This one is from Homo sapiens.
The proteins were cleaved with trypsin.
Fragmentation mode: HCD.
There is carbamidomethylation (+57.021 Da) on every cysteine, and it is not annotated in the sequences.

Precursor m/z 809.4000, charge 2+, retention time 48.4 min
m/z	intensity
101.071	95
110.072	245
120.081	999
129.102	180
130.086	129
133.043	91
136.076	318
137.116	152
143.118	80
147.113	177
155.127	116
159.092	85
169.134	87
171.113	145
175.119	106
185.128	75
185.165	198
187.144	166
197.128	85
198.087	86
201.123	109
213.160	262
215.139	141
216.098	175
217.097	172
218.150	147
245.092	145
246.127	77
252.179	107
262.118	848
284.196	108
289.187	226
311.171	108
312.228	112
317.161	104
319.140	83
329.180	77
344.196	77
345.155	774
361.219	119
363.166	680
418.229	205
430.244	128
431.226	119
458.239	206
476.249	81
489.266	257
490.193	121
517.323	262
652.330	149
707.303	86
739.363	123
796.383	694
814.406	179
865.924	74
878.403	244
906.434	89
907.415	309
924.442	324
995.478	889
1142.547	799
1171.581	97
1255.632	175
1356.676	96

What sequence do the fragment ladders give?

Precursor m/z 809.4000, charge 2+, neutral mass 1616.785 Da.

The y series goes from the C-terminus, and its starting value is water plus a proton (19.018):
y1 147.113: +128.095 = K
y2 218.150: +71.037 = A
y3 289.187: +71.037 = A
y4 418.229: +129.042 = E
y5 489.266: +71.037 = A
y6 652.330: +163.064 = Y
y7 739.363: +87.033 = S
y8 796.383: +57.020 = G
y9 924.442: +128.059 = Q
y10 995.478: +71.036 = A
y11 1142.547: +147.069 = F
y12 1255.632: +113.085 = L/I
y13 1356.676: +101.044 = T
Going from the last y ion to the whole peptide (MH+): 261.12 = possibly F + N (order not shown)

In the b series, reading runs from the N-terminus and begins at a proton (1.007):
b2 262.118: +261.111 = possibly F + N (order not shown)
b3 363.166: +101.048 = T
b4 476.249: +113.083 = L/I

The steps fix {261.111}TLFAQGSYAEAAK, where a mass stands for residues that they leave open. L = Leu or Ile.

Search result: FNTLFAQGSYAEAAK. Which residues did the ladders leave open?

261.111: FN, 261.111 by calculation
The peptide's calculated mass is 1616.783 Da.

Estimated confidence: 99%
Interpreted peaks: 147.113 -> y1 +K, 218.150 -> y2 +A, 289.187 -> y3 +A, 418.229 -> y4 +E, 489.266 -> y5 +A, 652.330 -> y6 +Y, 739.363 -> y7 +S, 796.383 -> y8 +G, 924.442 -> y9 +Q, 995.478 -> y10 +A, 1142.547 -> y11 +F, 1255.632 -> y12 +L, 1356.676 -> y13 +T, 262.118 -> b2 +FN, 363.166 -> b3 +T, 476.249 -> b4 +L, 129.102 -> y1-H2O, 130.086 -> y1-NH3, 201.123 -> y2-NH3, 906.434 -> y9-H2O, 907.415 -> y9-NH3, 245.092 -> b2-NH3, 345.155 -> b3-H2O, 458.239 -> b4-H2O, 187.144 -> internal-TL-CO, 197.128 -> internal-TL-H2O, 198.087 -> internal-NT-H2O, 215.139 -> internal-TL, 216.098 -> internal-NT, 311.171 -> internal-NTL-H2O, 329.180 -> internal-NTL, 101.071 -> Q immonium, 120.081 -> F immonium, 136.076 -> Y immonium